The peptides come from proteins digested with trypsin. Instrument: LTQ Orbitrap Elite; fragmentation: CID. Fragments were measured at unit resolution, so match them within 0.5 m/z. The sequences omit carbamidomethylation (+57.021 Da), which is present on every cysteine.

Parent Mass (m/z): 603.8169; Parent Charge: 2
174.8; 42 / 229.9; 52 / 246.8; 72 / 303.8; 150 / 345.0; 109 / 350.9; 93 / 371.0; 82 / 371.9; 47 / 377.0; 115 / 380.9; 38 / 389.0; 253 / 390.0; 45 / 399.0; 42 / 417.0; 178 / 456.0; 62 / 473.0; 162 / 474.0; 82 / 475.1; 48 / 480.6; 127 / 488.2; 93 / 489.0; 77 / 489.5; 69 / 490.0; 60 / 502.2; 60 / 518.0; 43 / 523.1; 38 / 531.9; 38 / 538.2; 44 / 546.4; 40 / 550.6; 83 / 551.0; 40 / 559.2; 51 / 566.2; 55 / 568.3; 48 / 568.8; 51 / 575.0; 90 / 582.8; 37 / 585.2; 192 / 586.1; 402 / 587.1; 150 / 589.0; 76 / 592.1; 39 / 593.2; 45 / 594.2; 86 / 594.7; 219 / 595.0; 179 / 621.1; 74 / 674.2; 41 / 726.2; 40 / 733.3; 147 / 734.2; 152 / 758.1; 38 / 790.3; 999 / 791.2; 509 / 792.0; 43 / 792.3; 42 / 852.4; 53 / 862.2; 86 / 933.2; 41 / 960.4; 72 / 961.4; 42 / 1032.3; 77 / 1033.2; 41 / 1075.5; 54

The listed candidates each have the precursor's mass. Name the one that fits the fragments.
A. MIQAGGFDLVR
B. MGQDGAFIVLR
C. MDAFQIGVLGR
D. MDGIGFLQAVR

Choose D, MDGIGFLQAVR. How many b and y ions match? 6 for A, 5 for B, 11 for C and 19 for D.

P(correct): 99%
Peak labels: 174.8: y1+, 345.0: y3+, 473.0: y4+, 586.1: y5+, 733.3: y6+, 790.3: y7+, 960.4: y9+, 480.6: y9++, 1075.5: y10+, 538.2: y10++, 246.8: b2+, 303.8: b3+, 417.0: b4+, 621.1: b6+, 734.2: b7+, 862.2: b8+, 933.2: b9+, 1032.3: b10+, 399.0: b4-H2O+, 389.0: a4+, 594.7: parent-H2O++, 587.1: y5+ M+1, 791.2: y7+ M+1, 961.4: y9+ M+1, 1033.2: b10+ M+1